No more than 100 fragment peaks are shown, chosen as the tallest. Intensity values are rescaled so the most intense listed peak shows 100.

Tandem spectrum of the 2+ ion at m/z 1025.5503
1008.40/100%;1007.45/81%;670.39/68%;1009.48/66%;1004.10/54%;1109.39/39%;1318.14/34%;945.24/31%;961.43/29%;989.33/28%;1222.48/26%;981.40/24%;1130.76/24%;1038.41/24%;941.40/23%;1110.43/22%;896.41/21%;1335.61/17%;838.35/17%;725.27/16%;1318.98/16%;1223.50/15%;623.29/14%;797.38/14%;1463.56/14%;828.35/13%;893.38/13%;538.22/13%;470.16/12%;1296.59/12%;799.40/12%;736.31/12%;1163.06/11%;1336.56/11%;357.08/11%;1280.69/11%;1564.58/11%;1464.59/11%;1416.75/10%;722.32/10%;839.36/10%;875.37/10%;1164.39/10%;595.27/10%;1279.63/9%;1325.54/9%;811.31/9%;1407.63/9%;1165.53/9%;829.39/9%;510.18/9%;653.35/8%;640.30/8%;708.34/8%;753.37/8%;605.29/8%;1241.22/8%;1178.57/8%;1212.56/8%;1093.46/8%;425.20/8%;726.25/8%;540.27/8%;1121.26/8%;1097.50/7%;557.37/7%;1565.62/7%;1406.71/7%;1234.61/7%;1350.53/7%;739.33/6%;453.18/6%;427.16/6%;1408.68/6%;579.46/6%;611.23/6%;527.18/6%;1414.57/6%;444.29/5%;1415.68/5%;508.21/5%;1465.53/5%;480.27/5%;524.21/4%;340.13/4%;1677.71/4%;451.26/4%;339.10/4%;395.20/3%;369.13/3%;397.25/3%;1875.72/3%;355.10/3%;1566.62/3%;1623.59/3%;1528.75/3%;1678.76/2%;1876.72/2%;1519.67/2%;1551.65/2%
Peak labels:
451.26  y3 +YIR
611.23  y4 +C[Carbamidomethyl]
725.27  y5 +N
838.35  y6 +I
1038.41  y8 +SL
1109.39  y9 +A
1222.48  y10 +I
1335.61  y11 +L
1406.71  y12 +A
1463.56  y13 +G
1677.71  y15 +LT
828.35  b8
941.40  b9 +I
1212.56  b12 +ASL
1325.54  b13 +I
355.10  b3-H2O
811.31  b8-NH3
726.25  y5 isotope
829.39  b8 isotope
1110.43  y9 isotope
1223.50  y10 isotope
1336.56  y11 isotope
1464.59  y13 isotope
1678.76  y15 isotope
Interpretation: DKELTGALIASLINC[Carbamidomethyl]YIR
How sure: confident, 99%
Chemical formula: C90H152N24O28S | Precursor error: -3.3 ppm | Intensity explained: 23% | Backbone bonds with an ion: 11 of 17 | Protein's organism: Homo sapiens | Measured neutral mass: 2049.086 Da | Residues whose order the peaks leave open: D1-E3, L4-T5, S11-L12, Y16-R18

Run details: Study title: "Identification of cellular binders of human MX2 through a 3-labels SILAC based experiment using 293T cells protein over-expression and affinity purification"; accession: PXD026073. Sampled organism(s): Homo sapiens. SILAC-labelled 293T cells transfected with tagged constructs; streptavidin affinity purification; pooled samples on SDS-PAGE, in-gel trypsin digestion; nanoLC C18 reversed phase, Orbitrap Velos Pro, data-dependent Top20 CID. Sample details: strain: 293T; material: cell lysate; extract: streptavidin affinity purification. The peptides result from digestion with trypsin. The experiment used LTQ Orbitrap Velos as its mass spectrometer. Expect fragment mass errors of up to 0.5 m/z.